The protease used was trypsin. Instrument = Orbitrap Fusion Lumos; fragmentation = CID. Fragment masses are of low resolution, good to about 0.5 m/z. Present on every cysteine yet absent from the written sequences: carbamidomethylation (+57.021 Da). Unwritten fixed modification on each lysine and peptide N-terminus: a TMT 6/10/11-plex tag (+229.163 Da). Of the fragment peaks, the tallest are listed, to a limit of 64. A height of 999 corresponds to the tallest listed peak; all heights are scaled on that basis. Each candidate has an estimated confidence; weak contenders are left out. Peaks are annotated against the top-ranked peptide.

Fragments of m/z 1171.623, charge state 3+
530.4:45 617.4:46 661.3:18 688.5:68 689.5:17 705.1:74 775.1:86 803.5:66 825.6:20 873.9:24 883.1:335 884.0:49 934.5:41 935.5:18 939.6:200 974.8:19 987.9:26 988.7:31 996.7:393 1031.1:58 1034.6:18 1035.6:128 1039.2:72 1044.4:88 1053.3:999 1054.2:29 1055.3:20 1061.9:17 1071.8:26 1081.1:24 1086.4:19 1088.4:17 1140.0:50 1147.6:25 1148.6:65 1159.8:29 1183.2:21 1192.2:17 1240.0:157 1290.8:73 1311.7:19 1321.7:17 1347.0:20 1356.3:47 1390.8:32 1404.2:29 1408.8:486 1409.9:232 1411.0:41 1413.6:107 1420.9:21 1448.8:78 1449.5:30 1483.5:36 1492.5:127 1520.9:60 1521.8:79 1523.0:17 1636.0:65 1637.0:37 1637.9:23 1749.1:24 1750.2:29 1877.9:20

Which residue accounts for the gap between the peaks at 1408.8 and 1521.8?
Spacing 113.0 -> leucine or isoleucine (L/I), residue mass 113.1.

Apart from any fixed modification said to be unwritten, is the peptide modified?
No, nothing to report.

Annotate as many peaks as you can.
530.4 y3+
617.4 y4+
688.5 y5+
689.5 y5+ 13C
705.1 y11++
775.1 b10++
803.5 y6+
883.1 b12++
934.5 y7+
935.5 y7+ 13C
939.6 b13++
996.7 b14++
1035.6 y8+
1044.4 b15-H2O++ or b15-NH3++
1053.3 b15++
1140.0 y19++
1147.6 b6+
1148.6 y9+
1183.2 b17++
1240.0 b18++
1311.7 y10+
1321.7 b8+
1390.8 y11-H2O+
1404.2 b21-H2O++
1408.8 y11+
1409.9 y11+ 13C
1413.6 b21++
1420.9 b9+
1448.8 b22++
1483.5 b23-H2O++
1492.5 b23++
1521.8 y12+
1523.0 y12+ 13C
1636.0 y13+
1637.0 y13+ 13C
1749.1 y14+
1750.2 y14+ 13C

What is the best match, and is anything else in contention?
AKCELSSSVQTDINLPYLTMDASGPK
Assignment confidence: 99%

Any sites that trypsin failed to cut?
Uncut after K2; total 1.

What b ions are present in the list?
b6, b8, b9, b10, b12, b13, b14, b15, b17, b18, b21, b22 and b23.

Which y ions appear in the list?
y3, y4, y5, y6, y7, y8, y9, y10, y11, y12, y13, y14 and y19.